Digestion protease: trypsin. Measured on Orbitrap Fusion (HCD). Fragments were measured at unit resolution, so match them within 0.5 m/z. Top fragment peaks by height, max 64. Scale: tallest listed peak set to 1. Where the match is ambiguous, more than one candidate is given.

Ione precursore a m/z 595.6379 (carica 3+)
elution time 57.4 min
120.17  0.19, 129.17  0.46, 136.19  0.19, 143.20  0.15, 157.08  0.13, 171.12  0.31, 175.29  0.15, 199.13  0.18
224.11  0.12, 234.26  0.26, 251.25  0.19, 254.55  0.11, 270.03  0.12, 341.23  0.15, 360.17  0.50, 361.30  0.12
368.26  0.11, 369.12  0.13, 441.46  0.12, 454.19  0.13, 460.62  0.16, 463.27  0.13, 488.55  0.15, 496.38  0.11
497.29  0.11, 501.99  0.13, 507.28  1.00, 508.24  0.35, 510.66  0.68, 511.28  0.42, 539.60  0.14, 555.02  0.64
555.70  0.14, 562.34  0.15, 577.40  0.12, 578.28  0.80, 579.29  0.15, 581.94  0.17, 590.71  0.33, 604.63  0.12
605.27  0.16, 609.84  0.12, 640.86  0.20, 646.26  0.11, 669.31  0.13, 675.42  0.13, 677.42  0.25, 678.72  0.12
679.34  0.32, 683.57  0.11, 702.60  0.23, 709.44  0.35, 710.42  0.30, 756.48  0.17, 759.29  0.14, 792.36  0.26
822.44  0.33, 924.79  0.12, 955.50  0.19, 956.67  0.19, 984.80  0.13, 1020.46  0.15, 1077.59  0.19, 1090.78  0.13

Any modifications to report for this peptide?
Yes, it carries cyclisation to pyroglutamate on the N-terminus.

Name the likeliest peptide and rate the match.
- [Gln->pyro-Glu]-QALDKYKYDVAFGGAR (very strong, 99%)

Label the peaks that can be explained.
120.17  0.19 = imm(F), 129.17  0.46 = ?, 136.19  0.19 = imm(Y), 143.20  0.15 = ?, 157.08  0.13 = y1-H2O, 171.12  0.31 = ?, 175.29  0.15 = ?, 199.13  0.18 = ?
224.11  0.12 = ?, 234.26  0.26 = ?, 251.25  0.19 = ?, 254.55  0.11 = ?, 270.03  0.12 = ?, 341.23  0.15 = ?, 360.17  0.50 = y4, 361.30  0.12 = y4 isotope
368.26  0.11 = ?, 369.12  0.13 = ?, 441.46  0.12 = ?, 454.19  0.13 = ?, 460.62  0.16 = ?, 463.27  0.13 = ?, 488.55  0.15 = ?, 496.38  0.11 = ?
497.29  0.11 = b8++ or y13+++, 501.99  0.13 = ?, 507.28  1.00 = y5, 508.24  0.35 = y5 isotope, 510.66  0.68 = ?, 511.28  0.42 = a5, 539.60  0.14 = ?, 555.02  0.64 = b9++
555.70  0.14 = ?, 562.34  0.15 = ?, 577.40  0.12 = ?, 578.28  0.80 = y6, 579.29  0.15 = y6 isotope, 581.94  0.17 = ?, 590.71  0.33 = ?, 604.63  0.12 = b10++
605.27  0.16 = ?, 609.84  0.12 = ?, 640.86  0.20 = ?, 646.26  0.11 = ?, 669.31  0.13 = ?, 675.42  0.13 = ?, 677.42  0.25 = y7, 678.72  0.12 = ?
679.34  0.32 = ?, 683.57  0.11 = ?, 702.60  0.23 = ?, 709.44  0.35 = ?, 710.42  0.30 = ?, 756.48  0.17 = ?, 759.29  0.14 = ?, 792.36  0.26 = y8
822.44  0.33 = ?, 924.79  0.12 = ?, 955.50  0.19 = y9, 956.67  0.19 = ?, 984.80  0.13 = ?, 1020.46  0.15 = ?, 1077.59  0.19 = ?, 1090.78  0.13 = ?

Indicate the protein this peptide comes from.
Sulfate adenylyltransferase subunit 2 (cysD, A9W4X2), residues 128 to 143.

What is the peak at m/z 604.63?
The annotation at m/z 604.63 is b10++, which stands for the first 10 residues (QALDKYKYDV), charge 2+.